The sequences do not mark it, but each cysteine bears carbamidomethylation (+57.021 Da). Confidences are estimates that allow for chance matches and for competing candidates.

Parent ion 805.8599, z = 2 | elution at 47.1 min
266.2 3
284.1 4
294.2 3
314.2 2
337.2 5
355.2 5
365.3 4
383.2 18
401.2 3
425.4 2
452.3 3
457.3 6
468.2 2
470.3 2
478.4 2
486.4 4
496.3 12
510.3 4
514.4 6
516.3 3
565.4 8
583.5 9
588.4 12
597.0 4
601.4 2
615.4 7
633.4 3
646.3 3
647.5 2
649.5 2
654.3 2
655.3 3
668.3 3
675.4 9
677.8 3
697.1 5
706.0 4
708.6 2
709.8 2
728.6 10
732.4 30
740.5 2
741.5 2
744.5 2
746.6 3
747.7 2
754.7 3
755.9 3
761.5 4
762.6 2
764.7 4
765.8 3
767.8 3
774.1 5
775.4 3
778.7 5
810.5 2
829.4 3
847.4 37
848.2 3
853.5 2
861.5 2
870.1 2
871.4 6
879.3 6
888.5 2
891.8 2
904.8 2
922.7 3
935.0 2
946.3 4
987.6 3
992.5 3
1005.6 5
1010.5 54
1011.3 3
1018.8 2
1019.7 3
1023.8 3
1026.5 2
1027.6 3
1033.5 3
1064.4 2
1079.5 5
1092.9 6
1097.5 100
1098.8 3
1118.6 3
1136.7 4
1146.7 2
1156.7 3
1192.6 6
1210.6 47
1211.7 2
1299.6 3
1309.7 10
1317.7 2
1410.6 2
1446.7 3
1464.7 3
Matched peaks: y2 +M[Oxidation]K (294.2); y3 +Y (457.3); y4 +M (588.4); y5 +S (675.4); y6 +G (732.4); y7 +D (847.4); y8 +Y (1010.5); y9 +S (1097.5); y10 +L (1210.6); y11 +V (1309.7); y12 +T (1410.6); b4 (401.2); b5 +L (514.4); b6 +S (601.4); b12 (1317.7); y7-18 (829.4); y8-18 (992.5); y9-18 (1079.5); y10-18 (1192.6); b3-18 (284.1); b4-18 (383.2); b5-18 (496.3); b6-18 (583.5); b8-18 (861.5); b10-18 (1005.6); b11-18 (1136.7); b12-18 (1299.6); b13-18 (1446.7); a5 (486.4); y7 M+1 (848.2); y8 M+1 (1011.3); y10 M+1 (1211.7)
Sequence: EATVLSYDGSMYM[Oxidation]K 0.98
PTMs: oxidation on M13
Elemental formula: C69H107N15O25S2
Theoretical neutral mass: 1609.7004 Da
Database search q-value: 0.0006
Order not shown by the fragments: E1-A2, M13-K14

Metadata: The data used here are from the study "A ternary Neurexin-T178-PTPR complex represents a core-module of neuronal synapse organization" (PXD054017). The study's record names Mus musculus and Rattus norvegicus. Recorded for this sample: material: brain membrane fraction; treatment: affinity purification with anti-NRX1-3; method: Orbitrap Elite, CID top10. Digest: trypsin. Fragmentation | CID. Fragments were measured at unit resolution, so match them within 0.5 m/z.